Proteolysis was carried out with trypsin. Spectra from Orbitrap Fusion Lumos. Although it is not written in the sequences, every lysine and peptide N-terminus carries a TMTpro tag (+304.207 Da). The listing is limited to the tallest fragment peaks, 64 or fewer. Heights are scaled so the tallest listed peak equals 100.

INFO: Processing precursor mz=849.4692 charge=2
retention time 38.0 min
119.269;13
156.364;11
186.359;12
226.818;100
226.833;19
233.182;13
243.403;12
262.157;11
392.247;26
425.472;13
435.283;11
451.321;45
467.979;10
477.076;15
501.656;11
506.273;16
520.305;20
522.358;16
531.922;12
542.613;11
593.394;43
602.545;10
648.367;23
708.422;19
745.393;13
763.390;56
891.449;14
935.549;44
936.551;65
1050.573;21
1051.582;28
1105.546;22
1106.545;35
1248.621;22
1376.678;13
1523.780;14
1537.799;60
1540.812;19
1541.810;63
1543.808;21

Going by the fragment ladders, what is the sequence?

Given a precursor m/z of 849.4692 and a charge of 2+, the neutral mass equals 1696.924 Da.

We read the y series from the C-terminus, starting from water plus a proton (19.018):
y1 451.321: +432.303 = K(+304.21)
y2 522.358: +71.037 = A
y3 593.394: +71.036 = A
y4 708.422: +115.028 = D
y? 935.549: +227.127 = a gap that fits A + R, or L/I + N, or Q + V (order open)
y? 1050.573: +115.024 = possibly D
Beyond the last y ion, up to the whole peptide (MH+): 647.36 = a gap that this step does not resolve

For the b series, read from the N-terminus and start from a proton (1.007):
b1 392.247: +391.240 = S with the terminal +304.21
b2 520.305: +128.058 = Q
b3 648.367: +128.062 = Q
b4 763.390: +115.023 = possibly D
b? 891.449: +128.059 = a gap that fits Q, or A + G (order open)
b? 1105.546: +214.097 = a gap that fits D + V (order open)
What is left from the last b ion to MH+ less water: 574.37 = a gap that this step does not resolve

Across the two ladders, b 891.449 to the complement of y 708.422: 99.07 = V

So far the sequence reads SQQ[115.023][128.059]VDAAK, with masses in place of the unread parts.

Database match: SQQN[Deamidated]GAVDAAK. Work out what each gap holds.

The gap of 115.023 is N[Deamidated], calculated 115.027.
The gap of 128.059 is GA, calculated 128.059.
Whole peptide: calculated 1696.924 Da, measured 1696.924.

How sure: 99%
Explained peaks: 763.390 b4 | 451.321 y1 | 935.549 y7 | 593.394 y3 | 392.247 b1 | 648.367 b3 | 1105.546 b8 | 1050.573 y8 | 520.305 b2 | 708.422 y4 | 522.358 y2 | 891.449 b6